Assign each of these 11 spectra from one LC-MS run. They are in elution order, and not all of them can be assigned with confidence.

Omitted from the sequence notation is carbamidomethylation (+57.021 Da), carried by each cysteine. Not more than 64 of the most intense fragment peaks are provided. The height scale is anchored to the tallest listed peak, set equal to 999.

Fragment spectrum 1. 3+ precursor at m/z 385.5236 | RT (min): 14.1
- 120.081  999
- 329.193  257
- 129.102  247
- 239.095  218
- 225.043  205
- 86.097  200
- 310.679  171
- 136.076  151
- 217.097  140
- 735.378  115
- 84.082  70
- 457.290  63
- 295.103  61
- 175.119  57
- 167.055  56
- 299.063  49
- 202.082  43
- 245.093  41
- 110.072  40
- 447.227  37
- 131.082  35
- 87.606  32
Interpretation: FNSADYKGPR
Reliability: 99%
Cleavages seen: 6 of 9 | Protein: Two-component receiver protein CleD (cleD, A0A0H3CCM2) | Residues: 158-167 | Precursor neutral mass: 1153.549 Da
Labelled peaks:
mz,ion
84.082,immonium K-NH3
120.081,immonium F
136.076,immonium Y
175.119,y1
202.082,NS internal
245.093,b2-NH3
310.679,y5²⁺
329.193,y3
447.227,y8²⁺
457.290,y4
735.378,y6

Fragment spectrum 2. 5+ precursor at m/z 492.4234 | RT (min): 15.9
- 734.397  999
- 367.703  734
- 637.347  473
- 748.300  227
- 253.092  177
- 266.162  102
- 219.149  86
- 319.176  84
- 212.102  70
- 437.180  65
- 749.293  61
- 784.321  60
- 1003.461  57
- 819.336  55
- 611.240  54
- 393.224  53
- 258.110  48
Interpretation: ASAADTHDHAHDDDHKPPFFAR
Reliability: 60%
Precursor neutral mass: 2457.081 Da
Labelled peaks:
mz,ion
212.102,b3-H2O
253.092,HD internal
258.110,AAD internal
266.162,HK internal
319.176,y5²⁺
367.703,y6²⁺
393.224,y3
637.347,y5
734.397,y6

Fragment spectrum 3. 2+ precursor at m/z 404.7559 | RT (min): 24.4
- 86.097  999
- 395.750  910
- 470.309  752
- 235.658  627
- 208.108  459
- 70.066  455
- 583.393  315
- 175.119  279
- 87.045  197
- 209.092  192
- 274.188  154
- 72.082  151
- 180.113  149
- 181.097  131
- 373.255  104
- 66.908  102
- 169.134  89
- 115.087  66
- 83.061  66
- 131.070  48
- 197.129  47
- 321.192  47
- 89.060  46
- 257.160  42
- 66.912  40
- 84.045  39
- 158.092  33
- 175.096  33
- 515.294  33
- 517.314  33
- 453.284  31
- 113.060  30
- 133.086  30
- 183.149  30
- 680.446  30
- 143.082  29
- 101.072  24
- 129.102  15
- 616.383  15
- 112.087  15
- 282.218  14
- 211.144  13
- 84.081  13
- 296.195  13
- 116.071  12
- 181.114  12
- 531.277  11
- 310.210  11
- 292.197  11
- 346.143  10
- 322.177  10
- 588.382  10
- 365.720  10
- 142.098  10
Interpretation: QPLPVVR
Reliability: 99%
Cleavages seen: 6 of 6 | Protein: Fumarate hydratase class II (fumC, Q9A6I5) | Residues: 40-46 | Precursor neutral mass: 807.497 Da
Labelled peaks:
mz,ion
70.066,immonium P
72.082,immonium V
84.045,immonium Q-NH3
86.097,immonium L/I
101.072,a1
112.087,immonium R-NH3
158.092,y1-NH3
169.134,PV-CO internal
175.119,y1
183.149,PL-CO internal
197.129,PV internal
208.108,b2-H2O
209.092,b2-NH3
211.144,PL internal
235.658,y4²⁺
257.160,y2-NH3
274.188,y2
292.197,y5²⁺
296.195,PVV internal
310.210,LPV internal
321.192,b3-H2O
322.177,b3-NH3
373.255,y3
395.750,precursor-H2O²⁺
453.284,y4-NH3
470.309,y4
517.314,b5-H2O
583.393,y5
616.383,b6-H2O
680.446,y6

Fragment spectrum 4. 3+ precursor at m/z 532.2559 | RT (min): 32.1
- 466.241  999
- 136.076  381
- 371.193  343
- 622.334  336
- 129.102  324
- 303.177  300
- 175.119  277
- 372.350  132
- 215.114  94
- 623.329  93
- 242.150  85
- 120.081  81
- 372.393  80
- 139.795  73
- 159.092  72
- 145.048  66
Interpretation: IQEMLDDQGVYAGR
Reliability: 90%
Cleavages seen: 6 of 13 | Protein: Enolase (eno, B8GW68) | Residues: 407-420 | Precursor neutral mass: 1593.746 Da
Labelled peaks:
mz,ion
136.076,immonium Y
175.119,y1
215.114,y2-NH3
242.150,b2
303.177,y3
371.193,b3
466.241,y4
622.334,y6

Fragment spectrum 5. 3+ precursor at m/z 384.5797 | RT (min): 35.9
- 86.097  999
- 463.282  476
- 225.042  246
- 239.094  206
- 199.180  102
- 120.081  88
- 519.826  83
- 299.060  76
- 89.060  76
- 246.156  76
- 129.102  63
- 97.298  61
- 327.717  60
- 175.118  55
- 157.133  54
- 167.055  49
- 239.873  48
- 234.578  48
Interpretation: IIALPLREAR
Reliability: 90%
Cleavages seen: 4 of 9 | Protein: Nitrogen assimilation regulatory protein ntrX (ntrX, A0A0H3C963) | Residues: 402-411 | Precursor neutral mass: 1150.717 Da
Labelled peaks:
mz,ion
86.097,immonium L/I
175.118,y1
199.180,a2
246.156,y2
463.282,y8²⁺
519.826,y9²⁺

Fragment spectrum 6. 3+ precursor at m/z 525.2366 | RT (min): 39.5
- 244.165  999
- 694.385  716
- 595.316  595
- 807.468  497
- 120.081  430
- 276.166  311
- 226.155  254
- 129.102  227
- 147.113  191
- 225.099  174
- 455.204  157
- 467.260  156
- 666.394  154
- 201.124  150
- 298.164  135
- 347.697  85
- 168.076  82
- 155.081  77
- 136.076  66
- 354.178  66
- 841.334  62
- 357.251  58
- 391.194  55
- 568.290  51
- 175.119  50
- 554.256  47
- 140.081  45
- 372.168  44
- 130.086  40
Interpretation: SHFTIFGDDYDTR
Reliability: 99%
Cleavages seen: 7 of 12 | Protein: UDP-glucose 4-epimerase (CCNA_02466, A0A0H3CAI7) | Residues: 203-215 | Precursor neutral mass: 1572.688 Da
Labelled peaks:
mz,ion
120.081,immonium F
136.076,immonium Y
175.119,y1
225.099,b2
276.166,y2
372.168,b3
391.194,y3
455.204,b4-H2O
554.256,y4
568.290,b5-H2O
841.334,y7

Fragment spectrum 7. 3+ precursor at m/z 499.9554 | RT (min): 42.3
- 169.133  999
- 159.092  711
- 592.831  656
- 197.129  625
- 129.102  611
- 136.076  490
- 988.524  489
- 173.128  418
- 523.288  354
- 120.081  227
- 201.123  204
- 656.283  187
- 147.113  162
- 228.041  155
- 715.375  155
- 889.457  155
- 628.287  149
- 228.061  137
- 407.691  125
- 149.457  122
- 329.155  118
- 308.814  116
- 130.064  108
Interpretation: LSLPVVEEADGKIK
Reliability: 90%
Cleavages seen: 5 of 13 | Protein: Adenosine 5'-phosphosulfate reductase (cysH, A0A0H3C7B1) | Residues: 154-167 | Precursor neutral mass: 1496.844 Da
Labelled peaks:
mz,ion
129.102,y1-H2O
147.113,y1
173.128,a2
201.123,b2
592.831,y11²⁺
889.457,y8
988.524,y9

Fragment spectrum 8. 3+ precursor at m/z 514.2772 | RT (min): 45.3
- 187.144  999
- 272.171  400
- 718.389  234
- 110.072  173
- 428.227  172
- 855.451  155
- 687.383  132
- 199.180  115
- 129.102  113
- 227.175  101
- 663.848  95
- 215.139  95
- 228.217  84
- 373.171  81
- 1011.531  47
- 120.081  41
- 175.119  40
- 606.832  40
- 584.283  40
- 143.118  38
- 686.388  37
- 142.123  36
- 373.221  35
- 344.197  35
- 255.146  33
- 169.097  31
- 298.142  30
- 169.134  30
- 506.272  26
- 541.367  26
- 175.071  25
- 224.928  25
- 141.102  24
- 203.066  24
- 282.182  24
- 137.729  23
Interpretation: TIDSLGVHGLFEPR
Reliability: 90%
Cleavages seen: 6 of 13 | Protein: Uncharacterized protein (CCNA_03974, A0A0H3J4A0) | Residues: 84-97 | Precursor neutral mass: 1539.810 Da
Labelled peaks:
mz,ion
110.072,immonium H
120.081,immonium F
175.071,DS-CO internal
175.119,y1
187.144,a2
203.066,DS internal
215.139,b2
255.146,y2-NH3
272.171,y2
373.171,DSLG internal
428.227,y7²⁺
506.272,y9²⁺
663.848,y12²⁺
718.389,y6
855.451,y7
1011.531,y9

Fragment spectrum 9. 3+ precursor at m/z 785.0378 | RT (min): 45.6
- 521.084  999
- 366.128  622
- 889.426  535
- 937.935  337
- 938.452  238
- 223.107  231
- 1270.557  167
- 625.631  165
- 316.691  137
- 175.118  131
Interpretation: SYDIPPPELAPGGEYDFSKDR
Reliability: 90%
Cleavages seen: 5 of 20 | Protein: 2,3-bisphosphoglycerate-dependent phosphoglycerate mutase (gpmA, B8GYN6) | Residues: 116-136 | Precursor neutral mass: 2352.092 Da
Labelled peaks:
mz,ion
175.118,y1
223.107,a2
366.128,b3
889.426,y16²⁺
937.935,y17²⁺
1270.557,y11

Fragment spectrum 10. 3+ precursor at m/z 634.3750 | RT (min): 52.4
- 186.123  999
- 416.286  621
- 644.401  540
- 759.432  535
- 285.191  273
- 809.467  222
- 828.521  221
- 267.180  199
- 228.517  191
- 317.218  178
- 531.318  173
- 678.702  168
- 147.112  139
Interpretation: GKVVGIEKDFAIIDVGLK
Reliability: 99%
Cleavages seen: 9 of 17 | Protein: 30S ribosomal protein S1 (CCNA_03702, A0A0H3CCW5) | Residues: 35-52 | Precursor neutral mass: 1900.103 Da
Labelled peaks:
mz,ion
147.112,y1
186.123,b2
267.180,b3-H2O
285.191,b3
317.218,y3
416.286,y4
531.318,y5
644.401,y6
759.432,y14²⁺
828.521,y8

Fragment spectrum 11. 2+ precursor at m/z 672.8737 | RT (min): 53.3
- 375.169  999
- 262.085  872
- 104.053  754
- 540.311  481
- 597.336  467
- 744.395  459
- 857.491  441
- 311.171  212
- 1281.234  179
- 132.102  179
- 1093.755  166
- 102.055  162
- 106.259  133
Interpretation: M[Oxidation]NLILFGPPAAGK
Reliability: 99%
Cleavages seen: 6 of 12 | Protein: Adenylate kinase (adk, B8H4F5) | Residues: 1-13 | Precursor neutral mass: 1343.733 Da
Labelled peaks:
mz,ion
104.053,immonium M
262.085,b2
311.171,b3-CH4SO
375.169,b3
540.311,y6
597.336,y7
744.395,y8
857.491,y9

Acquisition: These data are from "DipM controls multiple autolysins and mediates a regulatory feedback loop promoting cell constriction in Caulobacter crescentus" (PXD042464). The sample comes from Caulobacter vibrioides. The sample: strain: NA1000 derivative; material: cells; extract: anti-FLAG co-immunoprecipitation after formaldehyde crosslinking. Digest: trypsin. The instrument was Q Exactive Plus, and the fragmentation method was HCD.